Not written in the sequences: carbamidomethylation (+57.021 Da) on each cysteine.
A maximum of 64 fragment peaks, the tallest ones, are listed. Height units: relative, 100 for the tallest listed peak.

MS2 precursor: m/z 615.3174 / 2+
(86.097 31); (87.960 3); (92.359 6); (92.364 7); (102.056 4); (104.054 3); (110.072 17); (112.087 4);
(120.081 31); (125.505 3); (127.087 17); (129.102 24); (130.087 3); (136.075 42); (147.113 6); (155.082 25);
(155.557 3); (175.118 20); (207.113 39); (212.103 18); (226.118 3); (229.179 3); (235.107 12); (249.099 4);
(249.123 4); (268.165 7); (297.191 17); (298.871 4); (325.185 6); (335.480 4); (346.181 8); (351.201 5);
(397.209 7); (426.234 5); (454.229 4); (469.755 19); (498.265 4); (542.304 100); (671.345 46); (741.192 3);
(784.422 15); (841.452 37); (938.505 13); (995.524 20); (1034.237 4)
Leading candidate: AYGPGLEPVGNR [0.99]
Monoisotopic mass: 1228.6200 Da; Precursor error: +0.2 ppm; Intensity explained: 75%; From protein: Filamin-B isoform X1 (flnba, A0ABM3DS75); Residues: 258-269; Species: Salmo salar
Peak annotations: 542.304 is y5, 671.345 is y6, 136.075 is imm(Y), 207.113 is a2, 841.452 is y8, 86.097 is imm(L/I), 155.082 is internal GP, 175.118 is y1, 995.524 is y10, 469.755 is y9++, 212.103 is internal GPG, 127.087 is internal GP-CO, 784.422 is y7, 938.505 is y9, 235.107 is b2, 346.181 is y3, 397.209 is internal PGLE, 268.165 is internal PGL, 325.185 is internal GPGL, 498.265 is y10++, 112.087 is imm(R-NH3), 102.056 is imm(E)

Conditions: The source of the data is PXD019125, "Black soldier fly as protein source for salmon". Source species: Salmo salar. Skin mucus soluble protein (20 µg in PBS, pH 8 with ammonium bicarbonate) digested with trypsin overnight; nanoLC (Ultimate 3000) coupled to Q Exactive LC-MS/MS; MaxQuant label-free (MaxLFQ) quantification against salmon proteome. Sample conditions: material: skin mucus; time: 7 weeks of feeding. Proteolytic enzyme: trypsin. How were the spectra acquired? On Q Exactive, using HCD.